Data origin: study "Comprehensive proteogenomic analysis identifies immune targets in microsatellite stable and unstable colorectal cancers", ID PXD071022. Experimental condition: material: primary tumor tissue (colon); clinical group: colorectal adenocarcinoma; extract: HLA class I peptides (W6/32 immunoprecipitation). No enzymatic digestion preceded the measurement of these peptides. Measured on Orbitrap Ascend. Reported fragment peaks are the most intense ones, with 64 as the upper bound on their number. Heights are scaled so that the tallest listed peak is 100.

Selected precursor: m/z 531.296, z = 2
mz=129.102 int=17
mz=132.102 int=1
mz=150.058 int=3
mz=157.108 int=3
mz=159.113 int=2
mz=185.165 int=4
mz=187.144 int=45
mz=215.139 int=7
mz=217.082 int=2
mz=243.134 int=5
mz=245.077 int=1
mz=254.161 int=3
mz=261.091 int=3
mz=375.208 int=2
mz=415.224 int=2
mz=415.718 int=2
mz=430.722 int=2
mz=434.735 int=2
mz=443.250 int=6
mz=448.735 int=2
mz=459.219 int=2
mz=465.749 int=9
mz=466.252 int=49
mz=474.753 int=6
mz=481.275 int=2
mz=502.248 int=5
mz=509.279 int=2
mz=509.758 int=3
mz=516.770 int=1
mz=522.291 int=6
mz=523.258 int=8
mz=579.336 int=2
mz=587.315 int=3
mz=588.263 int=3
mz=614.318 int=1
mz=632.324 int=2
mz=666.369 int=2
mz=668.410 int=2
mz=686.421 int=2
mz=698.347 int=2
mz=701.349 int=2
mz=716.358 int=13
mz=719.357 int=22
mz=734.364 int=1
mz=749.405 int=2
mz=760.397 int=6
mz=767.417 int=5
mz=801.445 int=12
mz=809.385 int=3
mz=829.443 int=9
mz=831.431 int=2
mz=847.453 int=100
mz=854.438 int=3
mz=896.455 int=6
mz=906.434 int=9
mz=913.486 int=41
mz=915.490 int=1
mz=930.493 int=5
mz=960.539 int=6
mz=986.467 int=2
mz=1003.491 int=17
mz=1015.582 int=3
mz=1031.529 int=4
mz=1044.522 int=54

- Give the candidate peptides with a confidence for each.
  TLKSKQDEL, almost certain

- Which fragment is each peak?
  y_1 = 132.102, y_5 = 632.324, y_6 = 719.357, y_7 = 847.453, y_8 = 960.539, b_2 = 215.139, b_6 = 686.421, b_7 = 801.445, b_8 = 930.493, b_8++ = 465.749, y_2-H2O = 243.134, y_5-H2O = 614.318, y_6-H2O = 701.349, y_7-H2O = 829.443, y_7-H2O++ = 415.224, y_7-NH3++ = 415.718, b_6-H2O = 668.410, a_2 = 187.144, precursor-H2O++ = 522.291, internal DE-CO = 217.082, internal DE = 245.077, internal SKQD = 459.219

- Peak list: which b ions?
  b2, b6, b7 and b8.

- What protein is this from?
  Tetratricopeptide repeat protein 7A (TTC7A, Q9ULT0), residues 505 to 513.

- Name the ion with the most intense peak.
  For m/z 847.453, the assignment is y_7: the last 7 residues (KSKQDEL), charge 1+.